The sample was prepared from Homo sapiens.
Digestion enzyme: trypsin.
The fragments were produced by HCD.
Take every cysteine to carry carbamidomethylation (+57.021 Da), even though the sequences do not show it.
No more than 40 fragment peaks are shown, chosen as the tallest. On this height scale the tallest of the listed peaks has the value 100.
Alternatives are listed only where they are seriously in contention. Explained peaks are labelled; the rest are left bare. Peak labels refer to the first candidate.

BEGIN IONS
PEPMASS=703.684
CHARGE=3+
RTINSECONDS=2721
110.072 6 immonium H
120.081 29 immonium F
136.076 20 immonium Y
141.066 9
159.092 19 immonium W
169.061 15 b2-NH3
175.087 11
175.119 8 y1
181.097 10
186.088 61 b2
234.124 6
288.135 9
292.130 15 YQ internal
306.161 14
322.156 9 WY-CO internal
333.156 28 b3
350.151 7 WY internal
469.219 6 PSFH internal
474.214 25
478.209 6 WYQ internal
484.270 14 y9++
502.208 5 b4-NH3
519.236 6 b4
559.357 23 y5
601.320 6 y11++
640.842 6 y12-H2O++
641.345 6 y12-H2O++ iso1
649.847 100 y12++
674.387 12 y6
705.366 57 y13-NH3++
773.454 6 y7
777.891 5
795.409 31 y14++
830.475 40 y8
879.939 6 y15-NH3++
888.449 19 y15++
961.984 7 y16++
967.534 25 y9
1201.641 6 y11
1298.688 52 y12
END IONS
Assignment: ANFWYQPSFHGVDLSALR as its M+1 isotope, probability 0.90
Chemical formula: C99H138N26O26 | Calculated mass: 2107.0276 Da | Protein match: Histone-arginine methyltransferase CARM1 (CARM1, Q86X55) | Organism: Homo sapiens | Precursor neutral mass: 2108.030 Da (M+1 peak) | Order not shown by the fragments: A1-N2, Y5-Q6, S8-F9, L14-L17